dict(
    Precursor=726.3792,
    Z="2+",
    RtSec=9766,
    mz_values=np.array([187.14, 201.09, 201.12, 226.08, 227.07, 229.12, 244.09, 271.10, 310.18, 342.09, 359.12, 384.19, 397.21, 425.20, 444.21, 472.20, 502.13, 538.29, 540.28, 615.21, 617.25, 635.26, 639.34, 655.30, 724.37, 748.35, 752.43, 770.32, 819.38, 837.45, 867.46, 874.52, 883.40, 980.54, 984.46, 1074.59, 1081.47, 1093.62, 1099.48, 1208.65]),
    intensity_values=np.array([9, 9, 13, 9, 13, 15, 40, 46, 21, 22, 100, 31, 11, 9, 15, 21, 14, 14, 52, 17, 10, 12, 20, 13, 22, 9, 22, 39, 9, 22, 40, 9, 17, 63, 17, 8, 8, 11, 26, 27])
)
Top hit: DQDILDLVGVLHD
Posterior probability: 0.99
Precursor mass error: +9.3 ppm; Observed mass: 1450.744 Da; Order taken from the database: D1-Q2, G9-V10, H12-D13
Matched peaks: [(201.12, "int. DI-CO"), (226.08, "b2-H2O"), (227.07, "b2-NH3"), (229.12, "int. DI"), (244.09, "b2"), (271.10, "y2"), (342.09, "b3-NH3"), (359.12, "b3"), (384.19, "y3"), (444.21, "a4"), (472.20, "b4"), (540.28, "y5"), (639.34, "y6"), (752.43, "y7"), (867.46, "y8"), (980.54, "y9"), (1093.62, "y10"), (1208.65, "y11")]

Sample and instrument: The sample was obtained from Homo sapiens. Conditions of this sample: run type: fraction series; material: cell lysate tryptic digest; method: 2D SCX-RP UHPLC-MS/MS, long gradients; fraction: SCX 10 mM salt step. How were the ions fragmented? By HCD.